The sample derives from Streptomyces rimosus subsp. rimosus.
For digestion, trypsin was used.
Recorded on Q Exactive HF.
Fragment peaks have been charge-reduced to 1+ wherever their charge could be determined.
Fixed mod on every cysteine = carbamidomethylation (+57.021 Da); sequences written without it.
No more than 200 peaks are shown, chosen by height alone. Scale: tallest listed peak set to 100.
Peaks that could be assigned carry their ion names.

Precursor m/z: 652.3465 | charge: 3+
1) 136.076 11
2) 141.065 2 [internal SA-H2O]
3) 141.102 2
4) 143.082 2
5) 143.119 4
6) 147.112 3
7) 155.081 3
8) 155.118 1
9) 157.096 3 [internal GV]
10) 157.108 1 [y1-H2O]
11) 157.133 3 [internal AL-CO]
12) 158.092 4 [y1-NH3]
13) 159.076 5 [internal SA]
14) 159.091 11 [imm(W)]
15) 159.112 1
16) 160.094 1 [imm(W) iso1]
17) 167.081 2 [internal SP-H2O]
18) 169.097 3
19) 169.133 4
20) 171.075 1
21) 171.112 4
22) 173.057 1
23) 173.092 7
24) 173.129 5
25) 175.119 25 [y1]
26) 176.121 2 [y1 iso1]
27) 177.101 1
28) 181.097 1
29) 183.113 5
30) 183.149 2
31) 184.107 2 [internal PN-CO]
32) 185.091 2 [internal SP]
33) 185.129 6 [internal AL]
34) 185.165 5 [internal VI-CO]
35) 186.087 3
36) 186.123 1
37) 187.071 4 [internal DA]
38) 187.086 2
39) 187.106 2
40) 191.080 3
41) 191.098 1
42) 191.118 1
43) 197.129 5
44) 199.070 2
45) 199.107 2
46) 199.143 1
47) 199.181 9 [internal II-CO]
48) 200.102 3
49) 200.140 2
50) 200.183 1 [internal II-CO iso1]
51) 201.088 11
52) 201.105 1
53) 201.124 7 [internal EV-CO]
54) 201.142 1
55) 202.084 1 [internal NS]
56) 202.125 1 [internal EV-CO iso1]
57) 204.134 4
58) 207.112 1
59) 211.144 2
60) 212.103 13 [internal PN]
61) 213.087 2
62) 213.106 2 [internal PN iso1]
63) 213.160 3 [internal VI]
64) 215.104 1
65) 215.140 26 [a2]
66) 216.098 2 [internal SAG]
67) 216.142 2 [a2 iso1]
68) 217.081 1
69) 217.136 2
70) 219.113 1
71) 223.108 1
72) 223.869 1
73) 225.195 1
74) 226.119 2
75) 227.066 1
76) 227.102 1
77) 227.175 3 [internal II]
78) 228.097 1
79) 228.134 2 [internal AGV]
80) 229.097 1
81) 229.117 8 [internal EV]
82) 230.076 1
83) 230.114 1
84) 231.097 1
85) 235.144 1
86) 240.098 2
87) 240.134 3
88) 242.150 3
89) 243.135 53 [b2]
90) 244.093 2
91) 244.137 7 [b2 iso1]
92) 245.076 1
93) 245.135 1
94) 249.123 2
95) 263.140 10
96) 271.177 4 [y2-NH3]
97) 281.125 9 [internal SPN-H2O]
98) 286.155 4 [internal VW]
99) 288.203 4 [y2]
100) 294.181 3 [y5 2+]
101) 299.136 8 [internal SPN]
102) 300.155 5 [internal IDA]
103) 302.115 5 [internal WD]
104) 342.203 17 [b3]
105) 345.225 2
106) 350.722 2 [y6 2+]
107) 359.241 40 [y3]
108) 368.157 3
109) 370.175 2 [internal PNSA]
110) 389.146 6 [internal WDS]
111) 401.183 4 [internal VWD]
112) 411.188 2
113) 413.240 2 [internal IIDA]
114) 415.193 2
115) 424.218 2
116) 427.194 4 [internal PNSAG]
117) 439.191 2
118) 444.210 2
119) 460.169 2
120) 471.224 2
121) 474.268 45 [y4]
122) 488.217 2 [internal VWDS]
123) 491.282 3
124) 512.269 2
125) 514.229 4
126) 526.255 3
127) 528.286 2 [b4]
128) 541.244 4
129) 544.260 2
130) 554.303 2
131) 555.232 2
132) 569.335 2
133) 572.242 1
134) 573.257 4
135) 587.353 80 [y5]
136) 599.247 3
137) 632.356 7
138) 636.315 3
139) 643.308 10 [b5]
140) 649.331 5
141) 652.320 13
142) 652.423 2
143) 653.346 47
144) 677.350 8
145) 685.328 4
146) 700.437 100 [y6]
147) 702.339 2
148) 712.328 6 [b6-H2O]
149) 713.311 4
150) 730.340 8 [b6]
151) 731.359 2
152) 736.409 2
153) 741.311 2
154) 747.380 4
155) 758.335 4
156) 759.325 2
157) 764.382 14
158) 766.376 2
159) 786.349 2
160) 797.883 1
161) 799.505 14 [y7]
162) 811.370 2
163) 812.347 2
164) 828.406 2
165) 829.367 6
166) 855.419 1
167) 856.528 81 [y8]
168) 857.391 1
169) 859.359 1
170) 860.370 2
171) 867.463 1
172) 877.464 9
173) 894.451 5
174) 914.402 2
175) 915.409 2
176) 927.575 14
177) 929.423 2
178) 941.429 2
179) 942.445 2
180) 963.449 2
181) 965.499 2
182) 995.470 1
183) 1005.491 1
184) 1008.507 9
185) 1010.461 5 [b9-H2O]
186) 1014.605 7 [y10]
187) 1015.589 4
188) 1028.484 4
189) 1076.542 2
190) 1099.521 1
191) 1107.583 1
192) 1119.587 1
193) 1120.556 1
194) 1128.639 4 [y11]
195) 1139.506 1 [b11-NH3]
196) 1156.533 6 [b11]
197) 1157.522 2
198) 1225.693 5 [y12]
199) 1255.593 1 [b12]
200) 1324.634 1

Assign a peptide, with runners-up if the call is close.
#1 LEVWDSPNSAGVIIDALR: 99%

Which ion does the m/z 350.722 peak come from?
m/z 350.722, ion y6 2+, the last 6 residues (IIDALR), charge 2+.

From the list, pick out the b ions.
b2, b3, b4, b5, b6, b11 and b12.